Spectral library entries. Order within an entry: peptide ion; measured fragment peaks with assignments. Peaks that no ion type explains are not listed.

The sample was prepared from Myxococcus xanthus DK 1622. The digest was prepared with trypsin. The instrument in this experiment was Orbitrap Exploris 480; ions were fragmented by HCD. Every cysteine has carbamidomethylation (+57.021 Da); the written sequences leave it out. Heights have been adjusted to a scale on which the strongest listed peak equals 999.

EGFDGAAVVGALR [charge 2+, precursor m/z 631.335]
320.12	156	int. GFD
416.26	438	y4
488.18	244	b5-H2O
515.33	750	y5
559.22	197	b6-H2O
614.41	644	y6
685.44	999	y7
756.48	272	y8
813.50	787	y9
928.52	711	y10
Reliability: 0.90